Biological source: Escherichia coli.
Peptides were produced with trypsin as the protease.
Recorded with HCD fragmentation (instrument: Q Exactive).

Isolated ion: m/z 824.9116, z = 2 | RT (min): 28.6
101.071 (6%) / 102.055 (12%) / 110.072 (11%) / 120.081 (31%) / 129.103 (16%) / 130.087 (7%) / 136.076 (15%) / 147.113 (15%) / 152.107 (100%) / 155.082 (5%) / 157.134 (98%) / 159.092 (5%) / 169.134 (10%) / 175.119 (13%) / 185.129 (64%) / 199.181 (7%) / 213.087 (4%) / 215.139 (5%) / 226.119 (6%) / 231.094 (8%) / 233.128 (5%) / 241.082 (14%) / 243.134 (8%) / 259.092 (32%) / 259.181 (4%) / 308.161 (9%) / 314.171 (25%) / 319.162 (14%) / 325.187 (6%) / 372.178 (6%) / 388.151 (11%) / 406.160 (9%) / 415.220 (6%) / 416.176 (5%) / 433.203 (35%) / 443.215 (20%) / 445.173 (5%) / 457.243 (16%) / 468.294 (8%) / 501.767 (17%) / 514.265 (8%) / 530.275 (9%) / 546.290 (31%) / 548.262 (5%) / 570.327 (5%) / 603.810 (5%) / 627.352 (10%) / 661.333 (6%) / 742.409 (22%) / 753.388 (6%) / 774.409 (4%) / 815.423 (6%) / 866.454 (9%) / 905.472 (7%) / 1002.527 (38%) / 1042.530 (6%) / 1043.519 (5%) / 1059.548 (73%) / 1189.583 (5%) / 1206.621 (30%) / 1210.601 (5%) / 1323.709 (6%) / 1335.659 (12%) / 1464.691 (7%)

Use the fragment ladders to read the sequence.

The precursor appears at m/z 824.9116 with charge 2+; its neutral mass is 1647.809 Da.

y ladder, read from the C-terminal end, beginning with water plus a proton (19.018):
y1 147.113: +128.095 = K
y3 319.162: +172.049 = maybe D + G; order not shown
y4 433.203: +114.041 = N
y5 546.290: +113.087 = L/I
y 742.409: +196.119 = maybe P + V; order not shown
y 905.472: +163.063 = Y
y 1002.527: +97.055 = P
y 1059.548: +57.021 = G
y 1206.621: +147.073 = F
y 1335.659: +129.038 = E
y 1464.691: +129.032 = E
The whole peptide (MH+) lies 184.12 above the last y ion, matching maybe A + L/I; order not shown

From a start of one proton (1.007), the b ions read from the N-terminal end:
b2 185.129: +184.122 = maybe A + L/I; order not shown
b3 314.171: +129.042 = E
b4 443.215: +129.044 = E

What the steps support is (184.122 Da)EEFGPY(196.119 Da)LN(172.049 Da)K; they leave the rest open. Mass does not tell L from I, so L stands for either.

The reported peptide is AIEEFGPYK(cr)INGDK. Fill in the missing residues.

184.122 Da is AI, whose residues add up to 184.121.
196.119 Da is K(cr), whose residues add up to 196.121.
172.049 Da is GD, whose residues add up to 172.048.
The whole peptide comes to 1647.814 Da, against 1647.809 measured.

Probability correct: 0.99
Fragment ions: 157.134 a2, 1059.548 y9, 185.129 b2, 1002.527 y8, 433.203 y4, 259.092 int(EE), 546.290 y5, 120.081 F immonium, 1206.621 y10, 314.171 b3, 742.409 y6, 443.215 b4, 501.767 y8^2, 129.103 y1-H2O, 457.243 int(PYK(cr)), 147.113 y1, 136.076 Y immonium, 241.082 int(EE-H2O), 319.162 y3, 1335.659 y11, 102.055 E immonium, 388.151 int(EEF-H2O), 406.160 int(EEF), 530.275 y9^2, 243.134 int(IE), 514.265 int(GPYK(cr)), 905.472 y7, 1464.691 y12, 130.087 y1-NH3, 372.178 int(IEE), 1042.530 y9-NH3, 415.220 a4, 570.327 int(PYK(cr)I), 416.176 y4-NH3, 1189.583 y10-NH3, 603.810 y10^2, 155.082 int(GP), 215.139 int(IE-CO)